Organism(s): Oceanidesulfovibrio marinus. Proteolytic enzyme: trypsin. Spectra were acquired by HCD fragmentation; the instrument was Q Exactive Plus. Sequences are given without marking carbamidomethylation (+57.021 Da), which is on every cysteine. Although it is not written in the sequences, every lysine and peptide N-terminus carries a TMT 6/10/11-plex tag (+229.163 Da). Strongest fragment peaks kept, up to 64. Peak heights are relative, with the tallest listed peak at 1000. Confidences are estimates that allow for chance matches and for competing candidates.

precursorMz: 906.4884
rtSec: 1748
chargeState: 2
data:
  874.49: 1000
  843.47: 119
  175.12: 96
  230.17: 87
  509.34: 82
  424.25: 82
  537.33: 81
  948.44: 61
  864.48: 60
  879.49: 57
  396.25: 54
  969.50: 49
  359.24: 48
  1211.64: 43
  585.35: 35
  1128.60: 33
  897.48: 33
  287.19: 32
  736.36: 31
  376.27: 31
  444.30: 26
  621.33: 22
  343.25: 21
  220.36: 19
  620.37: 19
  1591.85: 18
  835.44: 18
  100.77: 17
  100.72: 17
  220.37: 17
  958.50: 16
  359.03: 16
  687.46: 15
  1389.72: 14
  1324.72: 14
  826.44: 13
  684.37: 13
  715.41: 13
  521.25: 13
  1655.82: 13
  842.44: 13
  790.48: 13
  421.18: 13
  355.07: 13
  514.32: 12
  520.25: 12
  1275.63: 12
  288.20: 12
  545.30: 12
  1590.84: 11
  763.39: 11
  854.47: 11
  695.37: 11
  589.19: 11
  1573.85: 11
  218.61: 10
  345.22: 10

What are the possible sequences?
GHIM(ox)GIDQGLGEAIR
Certainty: firm, 99%

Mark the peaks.
175.12 is y1, 288.20 is y2, 359.24 is y3, 545.30 is y5, 715.41 is y7, 843.47 is y8, 958.50 is y9, 1128.60 is y11, 1275.63 is y12, 763.39 is y14^2, 287.19 is b1, 424.25 is b2, 537.33 is b3, 684.37 is b4, 854.47 is b6, 969.50 is b7, 826.44 is y8-NH3, 1211.64 is y12-CH4SO, 1324.72 is y13-CH4SO, 620.37 is b4-CH4SO, 790.48 is b6-CH4SO, 1389.72 is b12-CH4SO, 1573.85 is b14-CH4SO, 396.25 is a2, 509.34 is a3, 874.49 is parent-CH4SO^2, 897.48 is parent-H2O^2, 230.17 is intact tag